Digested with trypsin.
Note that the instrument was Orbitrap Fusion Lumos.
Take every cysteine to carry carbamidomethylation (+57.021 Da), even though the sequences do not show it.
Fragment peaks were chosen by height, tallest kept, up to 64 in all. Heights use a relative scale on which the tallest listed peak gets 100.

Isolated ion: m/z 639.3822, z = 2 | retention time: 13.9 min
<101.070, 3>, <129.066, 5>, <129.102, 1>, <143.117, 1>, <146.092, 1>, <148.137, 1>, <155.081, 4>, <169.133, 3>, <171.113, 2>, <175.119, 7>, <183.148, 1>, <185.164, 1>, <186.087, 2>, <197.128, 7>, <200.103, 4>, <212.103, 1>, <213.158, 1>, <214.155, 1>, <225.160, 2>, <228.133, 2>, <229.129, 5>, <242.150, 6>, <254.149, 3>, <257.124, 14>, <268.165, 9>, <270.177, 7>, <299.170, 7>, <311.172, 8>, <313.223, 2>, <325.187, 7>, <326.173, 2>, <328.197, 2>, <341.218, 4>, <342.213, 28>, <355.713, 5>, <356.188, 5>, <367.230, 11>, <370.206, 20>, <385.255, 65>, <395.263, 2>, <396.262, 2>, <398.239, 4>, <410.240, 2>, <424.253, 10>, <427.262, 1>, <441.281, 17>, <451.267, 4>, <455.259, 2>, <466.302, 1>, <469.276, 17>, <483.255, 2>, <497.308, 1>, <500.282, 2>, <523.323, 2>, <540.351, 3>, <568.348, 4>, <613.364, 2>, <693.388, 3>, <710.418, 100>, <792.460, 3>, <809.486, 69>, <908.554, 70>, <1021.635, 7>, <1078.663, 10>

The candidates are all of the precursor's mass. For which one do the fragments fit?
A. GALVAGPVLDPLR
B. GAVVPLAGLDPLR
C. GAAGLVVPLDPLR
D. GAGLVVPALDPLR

Option C. The number of matched b and y ions is 9 for A, 7 for B, 16 for C and 9 for D.

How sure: 0.99
Assigned peaks: 710.418 y(6), 908.554 y(8), 809.486 y(7), 385.255 y(3), 342.213 a(5), 370.206 b(5), 469.276 b(6), 441.281 a(6), 257.124 b(4), 1078.663 y(10), 1021.635 y(9), 175.119 y(1), 197.128 internal-VP, 242.150 internal-AGL, 129.066 b(2), 229.129 a(4), 355.713 y(6) 2+, 341.218 internal-AGLV, 568.348 b(7), 451.267 b(6)-H2O, 200.103 b(3), 169.133 internal-VP-CO, 540.351 a(7), 693.388 y(6)-NH3, 792.460 y(7)-NH3, 101.070 a(2), 326.173 internal-PLD, 483.255 y(4)-NH3, 500.282 y(4), 613.364 y(5), 171.113 internal-GL, 143.117 internal-GL-CO, 213.158 internal-LV, 185.164 internal-LV-CO